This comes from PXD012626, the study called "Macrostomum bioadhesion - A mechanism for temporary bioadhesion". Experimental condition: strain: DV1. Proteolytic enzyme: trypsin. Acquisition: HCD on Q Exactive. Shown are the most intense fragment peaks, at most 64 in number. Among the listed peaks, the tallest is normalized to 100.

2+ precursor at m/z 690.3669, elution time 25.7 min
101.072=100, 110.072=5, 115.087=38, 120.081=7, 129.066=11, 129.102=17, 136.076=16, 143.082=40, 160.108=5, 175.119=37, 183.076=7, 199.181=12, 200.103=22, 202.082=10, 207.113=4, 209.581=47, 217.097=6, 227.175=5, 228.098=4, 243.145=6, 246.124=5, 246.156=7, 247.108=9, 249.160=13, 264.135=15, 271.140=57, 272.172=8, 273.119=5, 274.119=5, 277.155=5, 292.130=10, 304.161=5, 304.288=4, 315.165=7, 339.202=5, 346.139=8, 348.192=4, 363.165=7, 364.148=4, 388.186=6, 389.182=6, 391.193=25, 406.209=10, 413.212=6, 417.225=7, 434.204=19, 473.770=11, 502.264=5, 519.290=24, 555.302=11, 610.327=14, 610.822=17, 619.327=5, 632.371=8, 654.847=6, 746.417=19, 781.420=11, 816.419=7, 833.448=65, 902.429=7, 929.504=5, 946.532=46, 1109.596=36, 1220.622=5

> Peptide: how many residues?
The peptide has 12 residues.

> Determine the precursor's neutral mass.
1378.719 Da, from (m/z − 1.00728) × 2.

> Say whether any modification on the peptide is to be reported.
None to report.

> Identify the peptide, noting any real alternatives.
AAQYLSNLKSER [secure, 99%]

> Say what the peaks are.
y(1) +R = 175.119 | y(2) +E = 304.161 | y(3) +S = 391.193 | y(4) +K = 519.290 | y(5) +L = 632.371 | y(6) +N = 746.417 | y(7) +S = 833.448 | y(7)(2+) = 417.225 | y(8) +L = 946.532 | y(8)(2+) = 473.770 | y(9) +Y = 1109.596 | y(9)(2+) = 555.302 | y(10)(2+) +Q = 619.327 | y(11)(2+) +A = 654.847 | b(2) +AA = 143.082 | b(3) +Q = 271.140 | b(4) +Y = 434.204 | y(4)-NH3 = 502.264 | y(7)-NH3 = 816.419 | y(8)-NH3 = 929.504 | y(10)-NH3 = 1220.622 | y(10)-H2O(2+) = 610.327 | y(10)-NH3(2+) = 610.822 | a(2) = 115.087 | a(3) = 243.145 | a(4) = 406.209 | int(AQ) = 200.103 | int(SN) = 202.082 | int(YL-CO) = 249.160 | int(QY-CO) = 264.135 | int(YL) = 277.155 | int(QY) = 292.130 | int(LSN) = 315.165 | int(AQY) = 363.165 | imm(Q) = 101.072 | imm(Y) = 136.076

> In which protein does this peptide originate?
Gelsolin (A0A1I8GIF7), residues 217 to 228; the same sequence is also encoded elsewhere (other genes: 3).